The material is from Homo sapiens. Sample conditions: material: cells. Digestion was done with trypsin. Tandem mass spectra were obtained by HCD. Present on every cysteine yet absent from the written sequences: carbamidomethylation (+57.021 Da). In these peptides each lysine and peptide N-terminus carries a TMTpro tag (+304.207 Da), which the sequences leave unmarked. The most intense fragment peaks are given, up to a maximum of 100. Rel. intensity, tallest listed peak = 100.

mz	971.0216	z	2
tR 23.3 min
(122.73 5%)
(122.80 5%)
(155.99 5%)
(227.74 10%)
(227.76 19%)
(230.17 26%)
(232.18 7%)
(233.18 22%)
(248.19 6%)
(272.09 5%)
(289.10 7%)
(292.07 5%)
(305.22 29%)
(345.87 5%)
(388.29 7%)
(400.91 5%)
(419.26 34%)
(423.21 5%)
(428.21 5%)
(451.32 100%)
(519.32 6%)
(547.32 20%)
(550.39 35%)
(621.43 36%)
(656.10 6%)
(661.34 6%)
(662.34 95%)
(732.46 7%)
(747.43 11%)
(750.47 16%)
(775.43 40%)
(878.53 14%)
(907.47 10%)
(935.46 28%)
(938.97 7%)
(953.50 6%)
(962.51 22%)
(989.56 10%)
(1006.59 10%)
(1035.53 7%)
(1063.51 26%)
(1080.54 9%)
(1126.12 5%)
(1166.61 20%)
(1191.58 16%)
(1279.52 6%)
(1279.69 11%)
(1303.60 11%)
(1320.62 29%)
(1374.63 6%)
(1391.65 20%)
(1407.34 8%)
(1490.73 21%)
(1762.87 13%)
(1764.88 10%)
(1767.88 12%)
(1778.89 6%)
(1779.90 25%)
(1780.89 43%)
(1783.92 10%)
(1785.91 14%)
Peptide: NQDLCQQEAVK
Match probability: 0.99
PTMs: only the fixed ones
Formula: C69[13C]14H139N19[15N]4O27S
Calculated monoisotopic mass: 1940.0283 Da
Error: +0.2 ppm
Backbone bonds with an ion: 10 of 10
From protein: Protein disulfide-isomerase A5 (PDIA5, Q14554)
Organism: Homo sapiens
Precursor neutral mass: 1940.029 Da
Fragment annotation: CQ internal 289.10 | tag ion 305.22 | b1 419.26 | y1 451.32 | a2 519.32 | b2 547.32 | y2 550.39 | y3 621.43 | b3 662.34 | y4-H2O 732.46 | a4 747.43 | y4 750.47 | b4 775.43 | y5 878.53 | a5 907.47 | b5 935.46 | p-NH3++ 962.51 | y6-NH3 989.56 | y6 1006.59 | a6 1035.53 | b6 1063.51 | y7 1166.61 | b7 1191.58 | y8 1279.69 | b8-NH3 1303.60 | b8 1320.62 | b9-NH3 1374.63 | b9 1391.65 | b10 1490.73